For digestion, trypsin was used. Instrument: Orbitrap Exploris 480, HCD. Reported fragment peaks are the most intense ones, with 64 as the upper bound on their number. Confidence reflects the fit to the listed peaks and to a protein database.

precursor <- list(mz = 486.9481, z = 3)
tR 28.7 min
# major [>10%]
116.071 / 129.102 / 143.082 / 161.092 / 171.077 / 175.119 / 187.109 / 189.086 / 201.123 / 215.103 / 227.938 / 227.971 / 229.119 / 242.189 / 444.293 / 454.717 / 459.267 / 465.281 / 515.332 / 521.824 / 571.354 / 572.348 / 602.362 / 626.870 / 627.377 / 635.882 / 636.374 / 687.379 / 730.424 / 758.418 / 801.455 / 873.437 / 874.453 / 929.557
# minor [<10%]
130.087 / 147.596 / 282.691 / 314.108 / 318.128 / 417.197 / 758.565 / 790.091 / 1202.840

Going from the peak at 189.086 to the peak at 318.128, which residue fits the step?
The step is 129.042; glutamate (E) has residue mass 129.043 and matches it.

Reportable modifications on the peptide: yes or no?
None to report.

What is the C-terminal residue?
R, that is, arginine.

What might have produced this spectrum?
{"STEVLKAQSAGVIR": 0.99}

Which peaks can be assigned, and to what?
y1 175.119 | y4 444.293 | y5 515.332 | y6 602.362 | y7 730.424 | y8 801.455 | y9 929.557 | y9++ 465.281 | y10++ 521.824 | y11++ 571.354 | y12++ 635.882 | b2 189.086 | b3 318.128 | b4 417.197 | y12-H2O++ 626.870 | b2-H2O 171.077 | a2 161.092 | EV-CO internal 201.123 | EV internal 229.119 | LK internal 242.189

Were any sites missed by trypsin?
The missed-cleavage count is 1, with no cut after K6.